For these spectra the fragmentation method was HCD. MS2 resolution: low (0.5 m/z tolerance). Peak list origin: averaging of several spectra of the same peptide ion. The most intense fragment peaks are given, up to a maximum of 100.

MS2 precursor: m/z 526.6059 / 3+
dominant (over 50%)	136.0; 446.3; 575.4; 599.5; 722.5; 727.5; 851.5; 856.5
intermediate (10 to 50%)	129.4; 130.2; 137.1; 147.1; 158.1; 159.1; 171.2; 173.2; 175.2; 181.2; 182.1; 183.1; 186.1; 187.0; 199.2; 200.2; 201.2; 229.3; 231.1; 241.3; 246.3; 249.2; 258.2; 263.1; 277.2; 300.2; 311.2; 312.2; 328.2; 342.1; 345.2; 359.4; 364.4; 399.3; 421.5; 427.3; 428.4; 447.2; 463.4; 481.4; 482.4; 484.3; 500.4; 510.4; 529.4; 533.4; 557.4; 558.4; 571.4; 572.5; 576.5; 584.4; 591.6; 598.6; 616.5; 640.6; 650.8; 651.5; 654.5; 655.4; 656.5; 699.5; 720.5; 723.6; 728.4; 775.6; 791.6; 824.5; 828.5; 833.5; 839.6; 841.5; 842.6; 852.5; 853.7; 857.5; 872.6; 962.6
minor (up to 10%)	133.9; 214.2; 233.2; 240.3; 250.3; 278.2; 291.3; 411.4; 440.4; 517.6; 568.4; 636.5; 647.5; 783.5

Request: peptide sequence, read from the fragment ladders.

Neutral precursor mass: 1576.796 Da, from m/z 526.6059 at charge 3+.

Series: y; read from: C-terminus; start: water plus a proton (19.018):
y1 175.2: +156.2 = R
y2 246.3: +71.1 = A
y3 359.4: +113.1 = L/I
y4 446.3: +86.9 = S
y5 575.4: +129.1 = E
y6 722.5: +147.1 = F
y7 851.5: +129.0 = E
Mass difference, last y ion to MH+: 726.3 = a gap, not read here

b series from the N-terminal end, starting value H+ (1.007):
b2 214.2: +213.2 = possibly G + R, or N + V (order not shown)
b3 328.2: +114.0 = N
b4 427.3: +99.1 = V
b6 599.5: +172.2 = possibly A + T, or D + G (order not shown)
b7 727.5: +128.0 = K/Q
b8 856.5: +129.0 = E

That gives <213.2>NV<172.2>(K/Q)EFESLAR; these steps do not settle the rest. L = Leu or Ile.

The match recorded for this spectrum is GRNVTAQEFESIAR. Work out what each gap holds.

213.2: GR, 213.123 by calculation
172.2: TA, 172.085 by calculation
Calculated mass 1576.796 Da; observed 1576.796 Da.

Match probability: 99%
Marked peaks: 175.2 = y1, 214.2 = b2, 229.3 = y2-NH3, 246.3 = y2, 300.2 = a3 or b6^2, 311.2 = b3-NH3, 328.2 = b3, 359.4 = y3, 364.4 = b7^2, 427.3 = b4, 446.3 = y4, 447.2 = y4+i, 557.4 = y5-H2O, 571.4 = a6, 575.4 = y5, 599.5 = b6, 722.5 = y6, 723.6 = y6+i, 727.5 = b7, 728.4 = b7+i, 851.5 = y7, 852.5 = y7+i, 856.5 = b8, 857.5 = b8+i